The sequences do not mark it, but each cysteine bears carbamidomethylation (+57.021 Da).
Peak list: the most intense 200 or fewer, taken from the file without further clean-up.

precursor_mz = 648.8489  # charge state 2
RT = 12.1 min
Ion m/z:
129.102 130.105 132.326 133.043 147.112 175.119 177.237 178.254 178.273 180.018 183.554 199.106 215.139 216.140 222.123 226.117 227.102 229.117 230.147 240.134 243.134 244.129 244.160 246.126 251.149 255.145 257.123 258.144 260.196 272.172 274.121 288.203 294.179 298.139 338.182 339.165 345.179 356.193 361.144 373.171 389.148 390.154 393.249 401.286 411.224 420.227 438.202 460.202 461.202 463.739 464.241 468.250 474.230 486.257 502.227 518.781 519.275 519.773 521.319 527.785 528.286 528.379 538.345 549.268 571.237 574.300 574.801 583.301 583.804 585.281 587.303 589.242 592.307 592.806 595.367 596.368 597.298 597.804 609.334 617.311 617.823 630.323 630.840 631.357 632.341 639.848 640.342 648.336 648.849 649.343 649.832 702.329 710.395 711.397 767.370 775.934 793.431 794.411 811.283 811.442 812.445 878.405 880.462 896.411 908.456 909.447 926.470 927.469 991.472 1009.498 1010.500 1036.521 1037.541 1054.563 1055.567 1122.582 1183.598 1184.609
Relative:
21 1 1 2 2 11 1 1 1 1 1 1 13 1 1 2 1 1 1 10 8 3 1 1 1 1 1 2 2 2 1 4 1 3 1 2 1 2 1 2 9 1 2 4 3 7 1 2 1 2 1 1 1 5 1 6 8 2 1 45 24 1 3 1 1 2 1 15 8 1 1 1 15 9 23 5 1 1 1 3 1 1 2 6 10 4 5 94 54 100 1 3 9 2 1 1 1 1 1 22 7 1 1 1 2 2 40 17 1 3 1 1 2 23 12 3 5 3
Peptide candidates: {"IEKDTDGHLIR": "99%"}
Calculated mass: 1295.6834 Da
Precursor mass error: -0.1 ppm
Intensity explained: 59%
Cleavages seen: 10 of 10
Species: Mus musculus
Labelled peaks: y1 at 175.119, a2 at 215.139, a2+i at 216.140, EK-18 internal at 240.134, b2 at 243.134, KD internal at 244.129, HL internal at 251.149, EK internal at 258.144, y2 at 288.203, KDT internal at 345.179, EKD internal at 373.171, y3 at 401.286, KDTD internal at 460.202, KDTD internal+i at 461.202, y8(2+) at 463.739, y8(2+)+i at 464.241, b4-18 at 468.250, b4 at 486.257, y9-18(2+) at 518.781, y9-17(2+) at 519.275, y9-17(2+)+i at 519.773, y4-17 at 521.319, y9(2+) at 527.785, y9(2+)+i at 528.286, y4 at 538.345, y10-18(2+) at 583.301, y10-18(2+)+i at 583.804, b5 at 587.303, y10(2+) at 592.307, y10(2+)+i at 592.806, y5 at 595.367, y5+i at 596.368, prec-18(2+) at 639.848, prec-17(2+) at 640.342, prec(2+) at 648.849, b6 at 702.329, y6 at 710.395, y6+i at 711.397, y7-18 at 793.431, y7-17 at 794.411, y7 at 811.442, y7+i at 812.445, b8-18 at 878.405, b8 at 896.411, y8-18 at 908.456, y8-17 at 909.447, y8 at 926.470, y8+i at 927.469, b9 at 1009.498, b9+i at 1010.500, y9-17 at 1037.541, y9 at 1054.563, y9+i at 1055.567, b10 at 1122.582, y10 at 1183.598, y10+i at 1184.609

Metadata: Material from Mus musculus was analysed. Sample conditions: material: kidney; time: adult; extract: 80S ribosome (monosome) proteins. The protease used was trypsin. The spectra come from Orbitrap Fusion Lumos, and fragmentation was by HCD.